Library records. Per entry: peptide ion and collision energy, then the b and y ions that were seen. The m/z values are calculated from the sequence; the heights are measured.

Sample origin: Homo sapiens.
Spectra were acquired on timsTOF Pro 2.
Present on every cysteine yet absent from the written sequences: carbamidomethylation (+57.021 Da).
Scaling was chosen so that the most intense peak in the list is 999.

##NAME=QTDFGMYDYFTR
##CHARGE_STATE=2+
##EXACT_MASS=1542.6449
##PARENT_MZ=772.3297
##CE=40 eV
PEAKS
276.167 ... 549 "y2"
345.140 ... 999 "b3"
423.235 ... 639 "y3"
492.209 ... 729 "b4"
549.230 ... 599 "b5"
701.325 ... 400 "y5"
864.389 ... 799 "y6"
995.429 ... 350 "y7"
1052.451 ... 500 "y8"
1199.519 ... 649 "y9"

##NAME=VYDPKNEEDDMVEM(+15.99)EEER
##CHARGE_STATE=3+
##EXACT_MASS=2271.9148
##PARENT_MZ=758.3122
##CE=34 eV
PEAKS
263.139 ... 272 "b2"
378.166 ... 216 "b3"
419.666 ... 386 "y6^2"
469.200 ... 551 "y7^2"
534.720 ... 482 "y8^2"
562.247 ... 505 "y4"
592.234 ... 528 "y9^2"
603.251 ... 999 "b10^2"
668.772 ... 607 "b11^2"
709.282 ... 307 "y5"
838.325 ... 511 "y6"
937.393 ... 290 "y7"
948.385 ... 363 "y15^2"
1005.899 ... 545 "y16^2"
1068.434 ... 255 "y8"
1205.496 ... 375 "b10"
1298.488 ... 346 "y10"
1336.536 ... 131 "b11"
1564.647 ... 187 "b13"

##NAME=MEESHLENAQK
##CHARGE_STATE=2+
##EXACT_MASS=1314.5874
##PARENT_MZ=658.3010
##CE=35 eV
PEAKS
346.208 ... 624 "y3"
477.165 ... 833 "b4"
589.294 ... 347 "y5"
839.437 ... 721 "y7"
856.351 ... 999 "b7"
926.469 ... 541 "y8"
970.393 ... 777 "b8"
1041.431 ... 527 "b9"

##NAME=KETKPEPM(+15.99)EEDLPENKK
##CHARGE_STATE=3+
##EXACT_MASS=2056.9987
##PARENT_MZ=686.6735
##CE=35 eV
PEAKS
389.251 ... 525 "y3"
608.282 ... 333 "b10^2"
615.346 ... 158 "y5"
713.383 ... 350 "b6"
722.337 ... 999 "b12^2"
728.430 ... 226 "y6"
810.436 ... 463 "b7"
956.454 ... 474 "b16^2"
965.459 ... 610 "y16^2"
1101.542 ... 113 "y9"

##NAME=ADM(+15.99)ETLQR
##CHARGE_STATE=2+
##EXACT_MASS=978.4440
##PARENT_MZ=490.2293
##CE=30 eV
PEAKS
303.178 ... 631 "y2"
334.107 ... 264 "b3"
416.262 ... 749 "y3"
463.149 ... 742 "b4"
517.309 ... 708 "y4"
646.352 ... 590 "y5"
793.387 ... 999 "y6"
805.340 ... 451 "b7"
908.414 ... 347 "y7"

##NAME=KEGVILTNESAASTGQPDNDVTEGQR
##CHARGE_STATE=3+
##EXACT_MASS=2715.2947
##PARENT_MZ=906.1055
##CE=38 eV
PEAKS
360.199 ... 759 "y3"
414.235 ... 547 "b4"
565.757 ... 926 "y10^2"
590.289 ... 583 "y5"
607.325 ... 569 "b12^2"
640.403 ... 387 "b6"
650.841 ... 408 "b13^2"
689.358 ... 343 "y6"
741.451 ... 481 "b7"
752.337 ... 715 "y14^2"
793.905 ... 809 "b16^2"
804.385 ... 387 "y7"
823.374 ... 766 "y16^2"
842.431 ... 321 "b17^2"
855.493 ... 226 "b8"
918.428 ... 394 "y8"
1014.479 ... 539 "b20^2"
1033.454 ... 343 "y9"
1095.499 ... 204 "y21^2"
1130.507 ... 999 "y10"
1142.605 ... 306 "b11"
1213.642 ... 430 "b12"
1258.566 ... 211 "y11"
1315.587 ... 284 "y12"
1586.802 ... 481 "b16"

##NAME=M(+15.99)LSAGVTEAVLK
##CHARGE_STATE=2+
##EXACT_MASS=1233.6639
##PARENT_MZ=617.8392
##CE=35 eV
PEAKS
261.127 ... 427 "b2"
348.159 ... 612 "b3"
430.302 ... 580 "y4"
559.345 ... 685 "y5"
660.393 ... 145 "y6"
759.461 ... 346 "y7"
816.483 ... 628 "y8"
876.413 ... 709 "b9"
887.520 ... 999 "y9"
974.552 ... 725 "y10"
975.482 ... 588 "b10"
1087.636 ... 902 "y11"

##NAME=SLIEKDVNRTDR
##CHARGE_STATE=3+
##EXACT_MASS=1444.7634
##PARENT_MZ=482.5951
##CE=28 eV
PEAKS
331.172 ... 674 "y5^2"
380.707 ... 970 "y6^2"
391.194 ... 500 "y3"
438.220 ... 432 "y7^2"
502.268 ... 635 "y8^2"
566.789 ... 669 "y9^2"
571.345 ... 349 "b5"
623.331 ... 999 "y10^2"
636.333 ... 267 "b11^2"
686.372 ... 422 "b6"
760.406 ... 383 "y6"
875.433 ... 228 "y7"

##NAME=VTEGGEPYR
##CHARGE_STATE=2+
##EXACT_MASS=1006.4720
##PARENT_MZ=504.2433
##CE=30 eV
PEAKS
338.182 ... 239 "y2"
435.235 ... 487 "y3"
564.278 ... 351 "y4"
621.299 ... 390 "y5"
678.321 ... 999 "y6"
807.363 ... 828 "y7"
908.411 ... 673 "y8"

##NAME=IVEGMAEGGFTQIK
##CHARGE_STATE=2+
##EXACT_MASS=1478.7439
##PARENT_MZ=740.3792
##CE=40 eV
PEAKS
213.160 ... 877 "b2"
260.197 ... 848 "y2"
399.224 ... 594 "b4"
489.303 ... 547 "y4"
530.264 ... 688 "b5"
601.301 ... 575 "b6"
636.372 ... 85 "y5"
693.393 ... 509 "y6"
730.344 ... 443 "b7"
750.414 ... 999 "y7"
787.365 ... 839 "b8"
879.457 ... 669 "y8"
950.494 ... 792 "y9"
1081.535 ... 631 "y10"
1138.556 ... 971 "y11"
1267.599 ... 707 "y12"
1333.646 ... 311 "b13"
1366.667 ... 528 "y13"

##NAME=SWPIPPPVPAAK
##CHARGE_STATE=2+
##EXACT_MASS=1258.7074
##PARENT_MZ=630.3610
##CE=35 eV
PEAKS
274.119 ... 427 "b2"
371.171 ... 572 "b3"
386.240 ... 509 "y4"
485.308 ... 572 "y5"
582.361 ... 779 "y6"
679.414 ... 591 "y7"
776.466 ... 999 "y8"
874.482 ... 421 "b8"
889.551 ... 119 "y9"
986.603 ... 289 "y10"